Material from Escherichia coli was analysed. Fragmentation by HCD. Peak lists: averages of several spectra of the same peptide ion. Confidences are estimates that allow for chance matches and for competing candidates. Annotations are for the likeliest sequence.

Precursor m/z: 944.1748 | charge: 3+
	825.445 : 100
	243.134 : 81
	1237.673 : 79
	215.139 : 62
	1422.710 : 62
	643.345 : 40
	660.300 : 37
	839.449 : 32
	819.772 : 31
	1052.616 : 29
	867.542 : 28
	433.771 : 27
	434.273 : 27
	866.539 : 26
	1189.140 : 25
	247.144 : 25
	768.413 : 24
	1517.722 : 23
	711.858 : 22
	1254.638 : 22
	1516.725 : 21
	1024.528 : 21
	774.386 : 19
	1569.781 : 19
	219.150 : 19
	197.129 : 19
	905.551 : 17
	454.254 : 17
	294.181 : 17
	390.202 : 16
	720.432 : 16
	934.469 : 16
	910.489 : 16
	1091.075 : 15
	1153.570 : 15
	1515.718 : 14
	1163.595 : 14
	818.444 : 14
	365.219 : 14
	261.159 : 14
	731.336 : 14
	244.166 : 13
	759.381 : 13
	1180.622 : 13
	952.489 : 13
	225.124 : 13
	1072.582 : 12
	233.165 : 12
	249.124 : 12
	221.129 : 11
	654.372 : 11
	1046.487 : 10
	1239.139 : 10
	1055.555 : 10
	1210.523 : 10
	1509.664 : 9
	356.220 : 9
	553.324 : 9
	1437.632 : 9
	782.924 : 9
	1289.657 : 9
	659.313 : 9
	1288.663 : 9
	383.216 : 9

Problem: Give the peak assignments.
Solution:
y3 383.216
y4 454.254
y5 553.324
y6 654.372
y7 768.413
y8 839.449
y9 910.489
y10 1024.528
y11 1153.570
y14 1422.710
y14^2 711.858
y15 1569.781
b2 243.134
b3 356.220
b7 720.432
b22^2 1189.140
b2-H2O 225.124
b22-NH3^2 1180.622
a2 215.139
int PPV 294.181
int PPVA 365.219

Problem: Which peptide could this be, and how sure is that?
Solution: {"ELLPPVALLEK[Carboxymethyl]FPATENAANTVAHAR": "99%"}

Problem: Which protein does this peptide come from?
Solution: Phospho-2-dehydro-3-deoxyheptonate aldolase, Phe-sensitive (aroG, P0AB91), residues 15 to 40.

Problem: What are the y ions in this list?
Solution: y3, y4, y5, y6, y7, y8, y9, y10, y11, y14 and y15.

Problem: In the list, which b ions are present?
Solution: b2, b3, b7 and b22.